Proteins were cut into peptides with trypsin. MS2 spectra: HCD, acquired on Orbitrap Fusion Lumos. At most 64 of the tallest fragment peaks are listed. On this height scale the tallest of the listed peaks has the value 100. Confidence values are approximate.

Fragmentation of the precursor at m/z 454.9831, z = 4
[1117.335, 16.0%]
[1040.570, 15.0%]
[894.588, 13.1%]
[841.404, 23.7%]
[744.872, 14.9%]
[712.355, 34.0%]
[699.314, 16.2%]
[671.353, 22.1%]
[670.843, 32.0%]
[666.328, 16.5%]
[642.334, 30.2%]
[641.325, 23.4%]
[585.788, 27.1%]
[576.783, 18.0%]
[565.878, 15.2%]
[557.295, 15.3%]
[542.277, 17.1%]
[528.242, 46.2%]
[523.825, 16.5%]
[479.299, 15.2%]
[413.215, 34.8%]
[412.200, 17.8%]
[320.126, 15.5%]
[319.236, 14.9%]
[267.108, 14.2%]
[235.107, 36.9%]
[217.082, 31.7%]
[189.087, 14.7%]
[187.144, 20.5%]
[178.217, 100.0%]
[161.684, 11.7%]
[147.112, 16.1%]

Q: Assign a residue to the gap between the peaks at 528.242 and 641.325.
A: The distance between the peaks is 113.083, which fits the residue mass of leucine or isoleucine (L/I), 113.084.

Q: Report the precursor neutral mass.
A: 1815.903 Da, from (m/z − 1.00728) × 4.

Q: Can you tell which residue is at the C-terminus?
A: K, lysine.

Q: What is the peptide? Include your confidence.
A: LTDFGLSK[GG]EAIDHEK
Certainty: 99%

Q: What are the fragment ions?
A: y1 at 147.112; a2 at 187.144; internal TD-CO at 189.087; internal TD at 217.082; internal HE at 267.108; internal DFG at 320.126; y7-H2O^2 at 412.200; y3 at 413.215; y4 at 528.242; y8^2 at 542.277; y9-H2O^2 at 576.783; y9^2 at 585.788; y5 at 641.325; y10^2 at 642.334; y11^2 at 670.843; y6 at 712.355; y7 at 841.404